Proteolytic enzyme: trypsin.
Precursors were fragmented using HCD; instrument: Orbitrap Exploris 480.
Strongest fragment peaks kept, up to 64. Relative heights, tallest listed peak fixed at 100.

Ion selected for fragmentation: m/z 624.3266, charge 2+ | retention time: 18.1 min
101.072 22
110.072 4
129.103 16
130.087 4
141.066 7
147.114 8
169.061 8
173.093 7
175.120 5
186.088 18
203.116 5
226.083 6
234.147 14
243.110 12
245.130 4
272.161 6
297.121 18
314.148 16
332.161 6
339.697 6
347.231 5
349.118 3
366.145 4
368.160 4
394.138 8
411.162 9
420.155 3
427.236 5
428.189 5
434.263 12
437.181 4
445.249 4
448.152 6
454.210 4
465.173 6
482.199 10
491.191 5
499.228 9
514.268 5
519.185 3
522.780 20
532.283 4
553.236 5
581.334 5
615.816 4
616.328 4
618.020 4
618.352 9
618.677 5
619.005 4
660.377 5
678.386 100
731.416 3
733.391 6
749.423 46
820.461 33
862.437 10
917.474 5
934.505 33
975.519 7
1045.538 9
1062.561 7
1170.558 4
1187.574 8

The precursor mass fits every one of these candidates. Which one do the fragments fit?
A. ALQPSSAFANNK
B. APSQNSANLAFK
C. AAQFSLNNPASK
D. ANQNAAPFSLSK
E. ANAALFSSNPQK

D, namely ANQNAAPFSLSK. Matching the b and y ions to the spectrum gives 1 for A, 1 for B, 2 for C, 15 for D and 3 for E.

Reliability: 0.99
Assignments: 678.386 y6, 749.423 y7, 820.461 y8, 934.505 y9, 101.072 imm Q, 522.780 y10-H2O++, 297.121 b3-NH3, 186.088 b2, 129.103 y1-H2O, 314.148 b3, 234.147 y2, 434.263 y4, 243.110 internal NQ, 482.199 b5-NH3, 499.228 b5, 411.162 b4-NH3, 1045.538 y10-NH3, 147.114 y1, 169.061 b2-NH3, 1062.561 y10, 332.161 internal PFS, 339.697 y6++, 917.474 y9-NH3, 660.377 y6-H2O, 347.231 y3, 428.189 b4, 581.334 y5, 553.236 b6-NH3, 532.283 internal PFSLS, 445.249 internal PFSL, 615.816 precursor-NH3++, 245.130 internal PF, 130.087 y1-NH3, 731.416 y7-H2O